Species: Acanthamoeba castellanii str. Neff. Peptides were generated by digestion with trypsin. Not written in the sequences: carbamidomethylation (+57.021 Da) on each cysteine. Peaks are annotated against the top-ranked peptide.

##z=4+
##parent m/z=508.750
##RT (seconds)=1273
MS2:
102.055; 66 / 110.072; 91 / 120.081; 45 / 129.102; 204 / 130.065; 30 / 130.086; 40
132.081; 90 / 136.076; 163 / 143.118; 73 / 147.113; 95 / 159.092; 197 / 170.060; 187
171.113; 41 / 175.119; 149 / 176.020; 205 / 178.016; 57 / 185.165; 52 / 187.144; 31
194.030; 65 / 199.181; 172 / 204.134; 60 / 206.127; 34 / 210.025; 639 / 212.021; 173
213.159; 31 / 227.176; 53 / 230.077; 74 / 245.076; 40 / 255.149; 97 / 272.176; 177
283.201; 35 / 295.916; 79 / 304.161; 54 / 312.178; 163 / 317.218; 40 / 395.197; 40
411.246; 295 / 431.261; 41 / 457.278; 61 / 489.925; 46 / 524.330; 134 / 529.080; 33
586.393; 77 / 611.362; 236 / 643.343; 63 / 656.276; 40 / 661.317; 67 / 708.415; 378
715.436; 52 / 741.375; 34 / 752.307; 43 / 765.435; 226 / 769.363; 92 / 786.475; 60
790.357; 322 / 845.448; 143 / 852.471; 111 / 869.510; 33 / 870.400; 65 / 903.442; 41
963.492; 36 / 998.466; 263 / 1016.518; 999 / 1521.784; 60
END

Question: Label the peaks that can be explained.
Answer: 175.119 y1 +R; 312.178 y2 +H; 411.246 y3 +V; 206.127 y3++; 524.330 y4 +I; 611.362 y5 +S; 708.415 y6 +P; 765.435 y7 +G; 852.471 y8 +S; 963.492 y9-H2O; 272.176 a2; 102.055 imm E; 110.072 imm H; 136.076 imm Y; 159.092 imm W

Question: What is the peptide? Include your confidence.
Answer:
  WISKEEYDESGPSIVHR | 99%

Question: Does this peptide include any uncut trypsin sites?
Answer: 1, C-terminal to K4.

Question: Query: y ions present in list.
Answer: y1, y2, y3, y4, y5, y6, y7 and y8.

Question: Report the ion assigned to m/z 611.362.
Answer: m/z 611.362 represents y5, namely the last 5 residues (SIVHR), charge 1+.